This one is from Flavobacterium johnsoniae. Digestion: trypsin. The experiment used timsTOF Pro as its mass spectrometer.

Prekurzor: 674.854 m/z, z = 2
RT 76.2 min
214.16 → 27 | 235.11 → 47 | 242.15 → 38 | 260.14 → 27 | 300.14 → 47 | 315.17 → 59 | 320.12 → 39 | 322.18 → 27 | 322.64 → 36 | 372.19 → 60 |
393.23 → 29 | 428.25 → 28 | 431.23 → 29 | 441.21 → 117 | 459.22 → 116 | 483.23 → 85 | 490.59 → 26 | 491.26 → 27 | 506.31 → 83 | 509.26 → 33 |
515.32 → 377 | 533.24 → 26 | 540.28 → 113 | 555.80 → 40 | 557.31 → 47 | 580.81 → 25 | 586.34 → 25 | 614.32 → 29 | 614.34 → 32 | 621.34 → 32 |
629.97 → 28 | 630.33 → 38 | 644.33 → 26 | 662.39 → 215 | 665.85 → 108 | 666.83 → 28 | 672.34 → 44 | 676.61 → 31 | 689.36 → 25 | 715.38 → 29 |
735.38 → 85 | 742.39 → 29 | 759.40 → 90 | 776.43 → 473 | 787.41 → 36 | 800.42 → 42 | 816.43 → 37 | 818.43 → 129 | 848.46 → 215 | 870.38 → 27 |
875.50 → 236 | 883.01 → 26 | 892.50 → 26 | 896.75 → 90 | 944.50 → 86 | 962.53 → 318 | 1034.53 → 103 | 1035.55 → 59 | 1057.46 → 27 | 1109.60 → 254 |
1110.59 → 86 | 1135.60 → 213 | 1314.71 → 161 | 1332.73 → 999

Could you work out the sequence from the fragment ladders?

Precursor record: m/z 674.854 | charge 2+ | neutral mass 1347.693 Da.

y-ion series, C-terminus onward, starting at 19.018 (water plus a proton):
y2 322.18: +303.16 = a gap, perhaps F + R
y3 393.23: +71.05 = A
y4 506.31: +113.08 = L/I
y5 621.34: +115.03 = D
y6 735.38: +114.04 = N
y7 848.46: +113.08 = L/I
y8 1034.53: +186.07 = W
y9 1135.60: +101.07 = T
MH+ minus the last y ion: 213.10 = a gap, perhaps N + V

b series from the N-terminal end, starting value H+ (1.007):
b? 315.17: +314.16 = a gap, perhaps K + W
b? 614.32: +299.15 = a gap, perhaps L/I + W

Partial sequence: [213.10]TWLNDLA[303.16]. Leu and Ile weigh the same, so both are written L.

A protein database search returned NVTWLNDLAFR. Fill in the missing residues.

The gap of 213.10 is NV, calculated 213.111.
The gap of 303.16 is FR, calculated 303.170.
Peptide mass: 1347.694 Da (calculated).

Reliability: 99%
Identified fragments:
| m/z | ion |
|---|---|
| 848.46 | y7 |
| 1135.60 | y9 |
| 665.85 | parent-H2O++ |
| 1034.53 | y8 |
| 483.23 | b4-H2O |
| 735.38 | y6 |
| 506.31 | y4 |
| 315.17 | b3 |
| 509.26 | y8-NH3++ |
| 621.34 | y5 |
| 393.23 | y3 |
| 614.32 | b5 |
| 322.18 | y2 |
| 586.34 | a5 |